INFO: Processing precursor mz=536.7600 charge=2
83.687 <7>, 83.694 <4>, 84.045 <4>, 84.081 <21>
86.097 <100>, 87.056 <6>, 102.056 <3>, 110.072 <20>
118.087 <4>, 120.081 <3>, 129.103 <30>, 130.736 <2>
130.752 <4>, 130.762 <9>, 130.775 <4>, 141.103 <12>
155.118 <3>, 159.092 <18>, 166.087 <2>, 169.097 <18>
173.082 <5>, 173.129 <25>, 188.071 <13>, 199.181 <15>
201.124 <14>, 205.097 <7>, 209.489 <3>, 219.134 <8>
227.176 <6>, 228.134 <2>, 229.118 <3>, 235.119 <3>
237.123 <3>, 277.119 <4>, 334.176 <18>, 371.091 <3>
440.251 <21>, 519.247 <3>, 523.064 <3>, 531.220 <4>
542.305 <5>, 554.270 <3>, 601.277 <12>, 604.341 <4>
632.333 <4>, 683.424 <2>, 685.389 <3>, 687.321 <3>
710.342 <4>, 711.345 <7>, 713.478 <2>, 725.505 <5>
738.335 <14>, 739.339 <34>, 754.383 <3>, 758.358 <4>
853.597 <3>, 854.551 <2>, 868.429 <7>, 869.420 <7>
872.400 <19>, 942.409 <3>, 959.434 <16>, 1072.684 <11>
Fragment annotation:
y1	205.097
y4	531.220
y5	687.321
y6	758.358
y7	872.400
y8	959.434
b2	201.124
b5	542.305
b7	754.383
b8	868.429
y8-NH3	942.409
a2	173.129
immonium L/I	86.097
immonium N	87.056
immonium W	159.092
What it could be:
#1 LSNARPDNW [high]
PTMs: none | Monoisotopic mass: 1071.5098 Da | Explained intensity: 38% | Bond coverage: 7 of 8 | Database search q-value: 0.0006 | Taxon: Homo sapiens | Precursor neutral mass: 1071.505 Da

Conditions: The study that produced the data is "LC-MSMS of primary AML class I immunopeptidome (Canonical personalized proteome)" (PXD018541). Sample species: Homo sapiens. The study sought tumor-specific antigens for an anti-leukemia vaccine by deep profiling of MHC class I-presented peptides from primary acute myeloid leukemia samples of 19 patients. Immunopeptidomes were searched against personalized canonical proteomes derived from each patient's RNA sequencing. One patient sample was expanded as a xenograft tumor in immunodeficient mice. The sample: material: leukemic blasts; clinical group: acute myeloid leukemia; extract: MHC class I peptides. Digestion enzyme: none used. The data come from Q Exactive HF.